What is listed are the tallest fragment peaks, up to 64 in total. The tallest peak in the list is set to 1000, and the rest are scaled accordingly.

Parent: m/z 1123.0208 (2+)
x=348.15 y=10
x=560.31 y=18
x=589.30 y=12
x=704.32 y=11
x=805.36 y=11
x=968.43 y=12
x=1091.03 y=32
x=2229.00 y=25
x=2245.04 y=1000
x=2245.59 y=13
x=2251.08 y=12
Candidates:
  PSYVLSGAAM[+15.9949]NVAYTDGDLER | 90%
Chemical formula: C96H149N25O35S; Monoisotopic mass: 2244.0369 Da; Error: -4.4 ppm; Backbone bonds with an ion: 6 of 20; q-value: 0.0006; From protein: Multifunctional protein CAD (Cad, B2RQC6); Protein positions: 1089-1109; Protein's organism: Mus musculus
Ion assignments:
- 589.30: y5
- 704.32: y6
- 805.36: y7
- 968.43: y8
- 348.15: b3
- 560.31: b5
- 1091.03: prec-CH4SO++
- 2245.04: prec

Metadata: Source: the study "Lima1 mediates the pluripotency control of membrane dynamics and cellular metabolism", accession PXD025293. The sample originates from Mus musculus. Sample conditions: treatment: proximity-dependent biotinylation of Lima1 interactors; extract: anti-biotin antibody enrichment of biotinylated peptides. The digesting enzyme was trypsin. The peptides were measured on timsTOF Pro. Processing: isotope clusters collapsed and converted to charge 1; other peaks left as measured.